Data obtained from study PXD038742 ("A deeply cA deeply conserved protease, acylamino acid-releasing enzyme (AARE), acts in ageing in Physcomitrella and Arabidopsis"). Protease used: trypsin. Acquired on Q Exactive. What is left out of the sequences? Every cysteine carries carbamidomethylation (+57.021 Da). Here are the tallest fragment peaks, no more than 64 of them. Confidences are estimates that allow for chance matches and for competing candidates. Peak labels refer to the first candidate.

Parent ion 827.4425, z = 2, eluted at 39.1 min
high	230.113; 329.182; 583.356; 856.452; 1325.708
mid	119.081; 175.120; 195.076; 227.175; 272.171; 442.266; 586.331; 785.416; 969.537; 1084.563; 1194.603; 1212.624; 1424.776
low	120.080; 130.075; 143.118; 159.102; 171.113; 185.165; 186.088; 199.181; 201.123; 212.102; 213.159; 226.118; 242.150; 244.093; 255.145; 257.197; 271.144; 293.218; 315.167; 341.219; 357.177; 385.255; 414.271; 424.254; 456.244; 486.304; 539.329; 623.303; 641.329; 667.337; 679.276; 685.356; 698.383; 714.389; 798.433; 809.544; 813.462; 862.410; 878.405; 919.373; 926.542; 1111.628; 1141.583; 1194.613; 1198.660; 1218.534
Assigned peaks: y(1) 175.120; int(VL-CO) 185.165; b(2)-H2O 212.102; int(VL) 213.159; b(2) 230.113; int(LQ) 242.150; int(QD) 244.093; y(2)-NH3 255.145; y(2) 272.171; b(3) 329.182; int(QVL) 341.219; int(LQD) 357.177; y(3) 385.255; a(4) 414.271; b(4)-H2O 424.254; b(4) 442.266; int(VLQD) 456.244; y(4) 486.304; y(5) 583.356; b(6)-H2O 667.337; b(6) 685.356; y(6) 698.383; y(7) 785.416; b(7) 798.433; y(8) 856.452; y(9) 969.537; y(10) 1084.563; y(11)-H2O 1194.613; y(11) 1212.624; y(12) 1325.708; y(13) 1424.776
Assignment: TQVLQDIASDPTLPR (prob. 99%)
Formula: C71H120N20O25; Theoretical neutral mass: 1652.8733 Da; Error: -1.8 ppm; Share of listed intensity explained: 79%; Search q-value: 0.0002; Protein: DNA-directed RNA polymerase subunit (LOC112295028, A9TUT9); Order taken from the database: T1-Q2